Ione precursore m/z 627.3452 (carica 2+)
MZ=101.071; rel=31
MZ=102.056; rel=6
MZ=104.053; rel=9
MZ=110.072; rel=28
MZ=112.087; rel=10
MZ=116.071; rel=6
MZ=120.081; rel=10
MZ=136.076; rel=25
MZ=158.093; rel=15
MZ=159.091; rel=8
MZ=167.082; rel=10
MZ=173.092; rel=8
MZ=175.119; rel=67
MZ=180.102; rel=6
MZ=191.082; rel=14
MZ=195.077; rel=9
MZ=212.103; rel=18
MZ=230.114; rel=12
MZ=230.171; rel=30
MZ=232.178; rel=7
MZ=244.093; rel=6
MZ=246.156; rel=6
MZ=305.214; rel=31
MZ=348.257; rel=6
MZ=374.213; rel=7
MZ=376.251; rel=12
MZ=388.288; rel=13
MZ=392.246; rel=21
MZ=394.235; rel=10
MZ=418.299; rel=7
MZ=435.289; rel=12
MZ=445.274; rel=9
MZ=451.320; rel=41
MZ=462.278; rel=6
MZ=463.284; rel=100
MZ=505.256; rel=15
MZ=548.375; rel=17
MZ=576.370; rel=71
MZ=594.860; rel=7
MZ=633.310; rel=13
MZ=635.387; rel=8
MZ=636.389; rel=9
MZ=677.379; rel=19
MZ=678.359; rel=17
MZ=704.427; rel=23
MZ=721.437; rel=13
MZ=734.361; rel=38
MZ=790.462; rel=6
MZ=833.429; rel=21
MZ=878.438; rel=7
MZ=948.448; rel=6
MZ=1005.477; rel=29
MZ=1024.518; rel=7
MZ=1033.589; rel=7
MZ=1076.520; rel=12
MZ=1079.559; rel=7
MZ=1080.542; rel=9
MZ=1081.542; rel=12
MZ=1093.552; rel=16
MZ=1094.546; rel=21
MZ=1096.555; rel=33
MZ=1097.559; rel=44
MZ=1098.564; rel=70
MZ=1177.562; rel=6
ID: (tmtpro)-AAETLASMR
Reliability: 85%
Molecular formula: C46[13C]7H93N13[15N]2O17S
Calculated mass: 1252.6770 Da
Precursor mass error: -0.9 ppm
Cleavages seen: 5 of 8
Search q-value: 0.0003
Stretches of unproven order: A2-E3, A6-M8
Ions assigned:
MZ=101.071; rel=31; assignment=unknown
MZ=102.056; rel=6; assignment=E immonium
MZ=104.053; rel=9; assignment=M immonium
MZ=110.072; rel=28; assignment=unknown
MZ=112.087; rel=10; assignment=R-17 immonium
MZ=116.071; rel=6; assignment=unknown
MZ=120.081; rel=10; assignment=unknown
MZ=136.076; rel=25; assignment=unknown
MZ=158.093; rel=15; assignment=y1-17
MZ=159.091; rel=8; assignment=unknown
MZ=167.082; rel=10; assignment=unknown
MZ=173.092; rel=8; assignment=unknown
MZ=175.119; rel=67; assignment=y1
MZ=180.102; rel=6; assignment=unknown
MZ=191.082; rel=14; assignment=unknown
MZ=195.077; rel=9; assignment=unknown
MZ=212.103; rel=18; assignment=unknown
MZ=230.114; rel=12; assignment=unknown
MZ=230.171; rel=30; assignment=unknown
MZ=232.178; rel=7; assignment=unknown
MZ=244.093; rel=6; assignment=unknown
MZ=246.156; rel=6; assignment=unknown
MZ=305.214; rel=31; assignment=cleaved tag
MZ=348.257; rel=6; assignment=a1
MZ=374.213; rel=7; assignment=unknown
MZ=376.251; rel=12; assignment=b1
MZ=388.288; rel=13; assignment=unknown
MZ=392.246; rel=21; assignment=unknown
MZ=394.235; rel=10; assignment=unknown
MZ=418.299; rel=7; assignment=unknown
MZ=435.289; rel=12; assignment=unknown
MZ=445.274; rel=9; assignment=unknown
MZ=451.320; rel=41; assignment=unknown
MZ=462.278; rel=6; assignment=unknown
MZ=463.284; rel=100; assignment=unknown
MZ=505.256; rel=15; assignment=unknown
MZ=548.375; rel=17; assignment=unknown
MZ=576.370; rel=71; assignment=unknown
MZ=594.860; rel=7; assignment=unknown
MZ=633.310; rel=13; assignment=unknown
MZ=635.387; rel=8; assignment=unknown
MZ=636.389; rel=9; assignment=unknown
MZ=677.379; rel=19; assignment=b4
MZ=678.359; rel=17; assignment=y6
MZ=704.427; rel=23; assignment=unknown
MZ=721.437; rel=13; assignment=unknown
MZ=734.361; rel=38; assignment=unknown
MZ=790.462; rel=6; assignment=b5
MZ=833.429; rel=21; assignment=unknown
MZ=878.438; rel=7; assignment=y8
MZ=948.448; rel=6; assignment=unknown
MZ=1005.477; rel=29; assignment=unknown
MZ=1024.518; rel=7; assignment=unknown
MZ=1033.589; rel=7; assignment=unknown
MZ=1076.520; rel=12; assignment=unknown
MZ=1079.559; rel=7; assignment=unknown
MZ=1080.542; rel=9; assignment=unknown
MZ=1081.542; rel=12; assignment=unknown
MZ=1093.552; rel=16; assignment=unknown
MZ=1094.546; rel=21; assignment=unknown
MZ=1096.555; rel=33; assignment=unknown
MZ=1097.559; rel=44; assignment=unknown
MZ=1098.564; rel=70; assignment=unknown
MZ=1177.562; rel=6; assignment=unknown

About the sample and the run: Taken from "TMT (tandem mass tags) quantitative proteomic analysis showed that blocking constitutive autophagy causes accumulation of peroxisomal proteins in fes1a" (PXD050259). Biological source: Arabidopsis thaliana. Conditions of this sample: material: seedlings; medium: MS solid medium. Peptides were produced with trypsin as the protease. These are HCD spectra acquired on Q Exactive HF.